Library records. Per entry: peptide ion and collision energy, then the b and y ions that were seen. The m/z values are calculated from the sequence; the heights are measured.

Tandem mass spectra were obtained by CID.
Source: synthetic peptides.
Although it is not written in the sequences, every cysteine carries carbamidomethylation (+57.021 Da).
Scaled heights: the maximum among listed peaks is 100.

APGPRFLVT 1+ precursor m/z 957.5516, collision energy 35
479.286 8 y4
626.341 7 b6
635.388 2 y5
732.440 18 y6
739.425 10 b7
789.462 46 y7
838.493 100 b8
886.515 3 y8

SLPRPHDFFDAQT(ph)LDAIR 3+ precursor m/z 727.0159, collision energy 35
227.642 6 b4 2+
237.637 5 y4 2+
276.169 4 b5 2+
288.203 10 y2
294.179 6 y5 2+
298.176 4 b3
344.698 6 b6 2+
359.240 32 y3
384.686 15 y6 2+
402.212 10 b7 2+
448.716 9 y7 2+
454.277 15 b4
474.267 51 y4
475.746 43 b8 2+
484.234 14 y8 2+
541.748 46 y9 2+
549.280 44 b9 2+
551.330 13 b5
587.351 47 y5
606.793 56 b10 2+
615.282 8 y10 2+
642.312 65 b11 2+
688.389 96 b6
706.341 65 b12 2+
746.329 4 y12 2+
768.365 18 y6
796.848 10 b13 2+
803.416 18 b7
814.859 9 y13 2+
853.390 19 b14 2+
863.385 8 y14 2+
896.424 8 y7
910.904 11 b15 2+
941.436 78 y15 2+
946.422 11 b16 2+
950.484 10 b8
967.461 41 y8
989.962 100 y16 2+
1002.964 30 b17 2+
1046.504 3 y17 2+
1082.488 27 y9
1097.553 9 b9
1212.580 8 b10
1229.556 9 y10
1283.617 4 b11
1376.625 3 y11
1491.652 1 y12

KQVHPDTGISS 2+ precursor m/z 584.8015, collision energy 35
193.082 7 y2
257.161 1 b2
356.229 8 b3
403.711 2 b7 2+
432.222 11 b8 2+
456.725 3 y9 2+
464.235 7 y5
488.764 100 b9 2+
493.288 88 b4
520.754 4 y10 2+
532.280 90 b10 2+
590.341 1 b5
676.315 75 y7
705.368 12 b6
806.416 5 b7
813.374 12 y8
863.437 7 b8
912.442 4 y9
976.521 28 b9
1040.501 7 y10

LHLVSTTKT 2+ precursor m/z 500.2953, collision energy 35
248.160 3 y2
251.150 58 b2
326.195 2 b6 2+
349.208 1 y3
364.234 37 b3
440.766 24 b8 2+
443.753 39 y8 2+
450.256 19 y4
463.303 21 b4
537.288 19 y5
550.335 5 b5
636.356 35 y6
651.382 6 b6
749.440 100 y7
752.430 28 b7
880.525 5 b8

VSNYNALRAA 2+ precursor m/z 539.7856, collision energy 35
161.092 3 y2
187.108 6 b2
251.161 2 y5 2+
301.151 11 b3
317.193 60 y3
389.714 6 y7 2+
430.277 64 y4
446.735 31 y8 2+
459.743 64 b8 2+
464.214 31 b4
490.251 19 y9 2+
495.262 61 b9 2+
501.314 75 y5
578.257 12 b5
615.357 100 y6
649.294 16 b6
762.378 20 b7
778.421 36 y7
892.464 45 y8
918.479 32 b8
979.496 14 y9
989.516 5 b9

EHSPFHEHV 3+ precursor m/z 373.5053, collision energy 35
118.086 1 y1
368.164 100 b6 2+
383.188 3 y6 2+
426.704 8 y7 2+
501.215 3 b8 2+

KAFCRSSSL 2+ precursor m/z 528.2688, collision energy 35
200.139 5 b2
219.134 4 y2
347.208 3 b3
375.689 3 b6 2+
419.205 9 b7 2+
428.703 5 y7 2+
462.721 34 b8 2+
464.221 4 y8 2+
507.238 3 b4
549.299 8 y5
663.340 4 b5
709.330 23 y6
750.372 2 b6
837.404 3 b7
856.398 75 y7
927.435 100 y8

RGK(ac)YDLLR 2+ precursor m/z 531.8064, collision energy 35
175.119 13 y1
288.203 2 y2
384.235 3 b3
401.287 90 y3
516.314 3 y4
547.299 2 b4
662.326 100 b5
679.377 2 y5
775.410 18 b6
849.483 2 y6
888.494 27 b7
906.504 12 y7

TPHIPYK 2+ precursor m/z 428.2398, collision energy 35
199.108 2 b2
329.190 100 y5 2+
377.716 5 y6 2+
407.229 5 y3
520.313 2 y4
546.303 1 b5
657.372 6 y5
709.367 2 b6

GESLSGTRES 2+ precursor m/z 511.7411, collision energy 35
187.071 14 b2
235.092 8 y2
274.103 16 b3
275.135 1 y5 2+
387.187 18 b4
391.194 15 y3
394.698 5 b8 2+
418.709 28 y8 2+
459.220 77 b9 2+
474.219 40 b5
492.241 13 y4
531.241 6 b6
549.263 77 y5
632.289 7 b7
636.295 100 y6
749.379 16 y7
788.390 29 b8
836.411 26 y8
917.432 5 b9

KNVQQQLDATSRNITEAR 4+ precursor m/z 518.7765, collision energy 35
175.119 1 y1
246.156 3 y2
299.669 4 b5 2+
342.214 4 b3
349.856 2 y9 3+
363.698 16 b6 2+
373.535 1 y10 3+
375.199 2 y3
411.878 11 y11 3+
420.240 32 b7 2+
430.241 2 y7 2+
449.572 6 y12 3+
470.272 8 b4
473.757 11 y8 2+
476.246 9 y4
477.754 16 b8 2+
492.258 4 y13 3+
495.259 2 b13 3+
513.272 1 b9 2+
524.281 5 y9 2+
532.953 5 b14 3+
534.945 5 y14 3+
559.799 18 y10 2+
563.796 3 b10 2+
566.636 4 b15 3+
577.631 4 y15 3+
589.330 2 y5
598.331 5 b5
609.650 2 b16 3+
617.313 100 y11 2+
648.668 7 y17 3+
673.855 31 y12 2+
685.363 1 b12 2+
703.373 2 y6
726.389 9 b6
737.884 6 y13 2+
742.384 6 b13 2+
798.926 1 b14 2+
801.913 1 y14 2+
839.473 2 b7

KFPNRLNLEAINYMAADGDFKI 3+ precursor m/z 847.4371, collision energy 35
260.197 2 y2
276.171 6 b2
383.193 1 y7 2+
407.265 10 y3
484.231 2 y9 2+
492.293 2 b8 2+
522.292 1 y4
556.814 8 b9 2+
565.763 1 y10 2+
579.314 14 y5
592.333 15 b10 2+
643.367 2 b5
648.875 28 b11 2+
679.326 2 y12 2+
694.341 9 y6
705.896 27 b12 2+
756.452 4 b6
765.378 24 y7
779.366 8 y14 2+
787.428 32 b13 2+
835.908 5 y15 2+
836.415 22 y8
852.948 2 b14 2+
870.494 2 b7
888.467 20 b15 2+
923.985 16 b16 2+
949.472 2 y17 2+
967.455 29 y9
981.499 26 b17 2+
983.578 4 b8
1010.009 4 b18 2+
1027.522 1 y18 2+
1067.523 61 b19 2+
1084.544 3 y19 2+
1112.621 4 b9
1130.519 17 y10
1133.070 100 y20 2+
1141.057 59 b20 2+
1183.658 4 b10
1205.105 8 b21 2+
1206.604 43 y21 2+
1244.562 20 y11
1296.742 4 b11
1357.646 4 y12
1428.683 3 y13

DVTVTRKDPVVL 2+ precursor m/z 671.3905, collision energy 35
215.103 5 b2
231.170 5 y2
316.150 9 b3
400.735 2 b7 2+
415.219 2 b4
427.292 28 y4
458.248 7 b8 2+
506.775 3 b9 2+
513.819 4 y9 2+
516.266 2 b5
542.318 24 y5
556.309 31 b10 2+
564.343 22 y10 2+
605.843 88 b11 2+
613.877 35 y11 2+
800.462 23 b7
826.515 3 y7
915.489 100 b8
927.562 10 y8
1026.631 4 y9
1111.611 9 b10
1127.678 7 y10

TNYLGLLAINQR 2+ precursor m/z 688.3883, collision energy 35
216.098 6 b2
303.178 7 y2
379.161 28 b3
417.220 74 y3
492.245 13 b4
530.305 72 y4
549.267 5 b5
580.843 18 y10 2+
601.342 100 y5
662.351 20 b6
714.426 66 y6
775.435 26 b7
827.510 16 y7
846.472 28 b8
884.531 75 y8
959.556 35 b9
997.615 25 y9
1073.599 5 b10
1160.679 9 y10
1201.658 4 b11